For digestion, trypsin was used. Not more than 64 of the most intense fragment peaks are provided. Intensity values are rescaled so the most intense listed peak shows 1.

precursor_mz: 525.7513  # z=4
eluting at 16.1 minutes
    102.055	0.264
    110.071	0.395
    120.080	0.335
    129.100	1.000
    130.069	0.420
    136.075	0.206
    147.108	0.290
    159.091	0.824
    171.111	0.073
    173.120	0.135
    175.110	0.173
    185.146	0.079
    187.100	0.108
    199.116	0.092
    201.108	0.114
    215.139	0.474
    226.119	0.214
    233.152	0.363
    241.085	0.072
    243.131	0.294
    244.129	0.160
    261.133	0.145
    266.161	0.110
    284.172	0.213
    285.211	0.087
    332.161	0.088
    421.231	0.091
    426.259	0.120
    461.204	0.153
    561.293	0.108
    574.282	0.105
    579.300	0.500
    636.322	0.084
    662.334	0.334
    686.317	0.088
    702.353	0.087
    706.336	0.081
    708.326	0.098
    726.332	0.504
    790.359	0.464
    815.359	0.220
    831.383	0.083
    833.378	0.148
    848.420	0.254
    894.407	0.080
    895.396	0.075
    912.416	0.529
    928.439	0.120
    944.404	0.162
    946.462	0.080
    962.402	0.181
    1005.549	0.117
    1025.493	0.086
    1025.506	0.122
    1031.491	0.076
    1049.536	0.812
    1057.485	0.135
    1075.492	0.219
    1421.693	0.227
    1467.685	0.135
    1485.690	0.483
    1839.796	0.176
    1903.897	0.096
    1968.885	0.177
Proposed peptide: IEEDKPYAELWM(+15.99)GTHHK
Chance of being right: 99%
Elemental formula: C94H138N24O29S; Precursor neutral mass: 2098.976 Da
Assigned peaks:
102.055	imm. E
110.071	imm. H
136.075	imm. Y
159.091	imm. W
215.139	a2
243.131	b2
244.129	internal-DK
266.161	y2-H2O
284.172	y2
332.161	internal-PYA
421.231	y3
461.204	internal-PYAE
561.293	y5-H2O
579.300	y5
662.334	y6-CH4SO
686.317	y11-NH3++
708.326	y6-H2O
726.332	y6
831.383	b14-H2O++
848.420	y7-CH4SO
894.407	y7-H2O
895.396	y7-NH3
912.416	y7
928.439	b8-H2O
946.462	b8
1025.493	y8
1057.485	b9-H2O
1075.492	b9
1421.693	y12-CH4SO
1467.685	y12-H2O
1485.690	y12
1968.885	y16-H2O